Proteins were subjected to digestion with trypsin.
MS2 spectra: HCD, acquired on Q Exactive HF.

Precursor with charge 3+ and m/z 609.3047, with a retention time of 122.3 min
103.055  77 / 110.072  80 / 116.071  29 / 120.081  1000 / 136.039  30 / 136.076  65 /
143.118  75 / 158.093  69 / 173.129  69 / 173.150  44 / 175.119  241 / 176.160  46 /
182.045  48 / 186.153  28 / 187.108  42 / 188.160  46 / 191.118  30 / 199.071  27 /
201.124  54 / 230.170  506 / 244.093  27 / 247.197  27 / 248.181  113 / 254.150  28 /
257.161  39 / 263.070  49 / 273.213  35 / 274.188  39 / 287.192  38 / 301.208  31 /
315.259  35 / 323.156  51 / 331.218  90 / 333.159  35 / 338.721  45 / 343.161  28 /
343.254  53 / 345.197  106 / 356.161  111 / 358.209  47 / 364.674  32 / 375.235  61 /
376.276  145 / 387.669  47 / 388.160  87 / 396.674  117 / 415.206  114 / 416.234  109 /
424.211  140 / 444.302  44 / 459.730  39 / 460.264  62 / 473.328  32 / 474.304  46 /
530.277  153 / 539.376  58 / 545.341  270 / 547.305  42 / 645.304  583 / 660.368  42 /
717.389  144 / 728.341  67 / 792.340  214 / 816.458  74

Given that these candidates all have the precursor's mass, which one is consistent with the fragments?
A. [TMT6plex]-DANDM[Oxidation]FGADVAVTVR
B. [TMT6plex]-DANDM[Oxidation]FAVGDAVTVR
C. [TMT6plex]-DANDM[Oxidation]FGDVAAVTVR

B

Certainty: 0.99
Peak labels:
m/z 120.081: immonium F
m/z 158.093: y1-NH3
m/z 173.129: int(VT-CO)
m/z 175.119: y1
m/z 201.124: int(VT)
m/z 230.170: intact tag
m/z 244.093: int(GDA)
m/z 257.161: y2-NH3
m/z 263.070: int(DM[Oxidation])
m/z 274.188: y2
m/z 343.161: int(AVGD)
m/z 345.197: b1
m/z 358.209: y3-NH3
m/z 375.235: y3
m/z 416.234: b2
m/z 474.304: y4
m/z 530.277: b3
m/z 545.341: y5
m/z 645.304: b4
m/z 660.368: y6
m/z 717.389: y7
m/z 728.341: b5-CH4SO
m/z 792.340: b5
m/z 816.458: y8